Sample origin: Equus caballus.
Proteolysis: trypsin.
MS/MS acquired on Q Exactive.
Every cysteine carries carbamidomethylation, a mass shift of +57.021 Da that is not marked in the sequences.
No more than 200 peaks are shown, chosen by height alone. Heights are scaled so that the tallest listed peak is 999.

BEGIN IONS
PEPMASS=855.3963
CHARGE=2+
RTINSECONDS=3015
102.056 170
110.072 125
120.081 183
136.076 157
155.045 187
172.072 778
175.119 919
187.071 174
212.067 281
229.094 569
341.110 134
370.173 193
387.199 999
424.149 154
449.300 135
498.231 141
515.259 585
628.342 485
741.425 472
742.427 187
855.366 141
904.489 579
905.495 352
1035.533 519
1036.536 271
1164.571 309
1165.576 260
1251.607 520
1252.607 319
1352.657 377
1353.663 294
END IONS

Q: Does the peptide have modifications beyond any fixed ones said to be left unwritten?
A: Modifications to report: none.

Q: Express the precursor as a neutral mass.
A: 1708.778 Da, which is the difference m/z − 1.00728 multiplied by 2.

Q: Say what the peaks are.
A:
175.119: y1+
387.199: y3+
515.259: y4+
628.342: y5+
741.425: y6+
904.489: y7+
1035.533: y8+
1164.571: y9+
1251.607: y10+
1352.657: y11+
172.072: b2+
229.094: b3+
370.173: y3-NH3+
498.231: y4-NH3+
155.045: b2-NH3+
212.067: b3-NH3+
341.110: b4-NH3+
187.071: int GE
102.056: imm. E
136.076: imm. Y
742.427: y6+ iso1
905.495: y7+ iso1
1036.536: y8+ iso1
1165.576: y9+ iso1
1252.607: y10+ iso1
1353.663: y11+ iso1

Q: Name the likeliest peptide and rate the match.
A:
1) NGGETSEMYLIQPDR	99%

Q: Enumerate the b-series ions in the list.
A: b2 and b3.